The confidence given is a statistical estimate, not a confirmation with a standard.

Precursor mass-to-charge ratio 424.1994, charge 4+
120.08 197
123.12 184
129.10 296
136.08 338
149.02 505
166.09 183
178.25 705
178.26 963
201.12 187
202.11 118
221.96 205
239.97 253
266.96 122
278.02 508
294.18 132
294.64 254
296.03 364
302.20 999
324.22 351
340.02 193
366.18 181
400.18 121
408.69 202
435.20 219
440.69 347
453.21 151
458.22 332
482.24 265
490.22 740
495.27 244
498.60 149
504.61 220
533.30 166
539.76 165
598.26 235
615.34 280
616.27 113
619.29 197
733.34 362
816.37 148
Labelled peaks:
- 136.08: immonium Y
- 201.12: a2
- 366.18: b3
- 408.69: y7-CH4SO++
- 435.20: b4-H2O
- 440.69: y7++
- 453.21: b4
- 458.22: y8-CH4SO++
- 482.24: y4
- 490.22: y8++
- 539.76: y9++
- 598.26: b5-H2O
- 616.27: b5
- 619.29: y5
- 733.34: y6
- 816.37: y7-CH4SO
Potential peptides: {"DLHSYVVM(+15.99)NHGRSY": "99%"}
Calculated mass: 1692.7678 Da
Error: +0.4 ppm
Matched intensity: 35%
Cleavages seen: 8 of 13
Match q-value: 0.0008
Protein's organism: Homo sapiens
Residues whose order the peaks leave open: D1-H3, G11-Y14

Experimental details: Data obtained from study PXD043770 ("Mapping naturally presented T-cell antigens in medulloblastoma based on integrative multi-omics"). The sample is from Homo sapiens. The sample: material: brain tumor tissue; clinical group: medulloblastoma; extract: HLA class II immunoprecipitation (Tü39 and L243). Protease digestion: not performed. Setup: Orbitrap Fusion Lumos, HCD.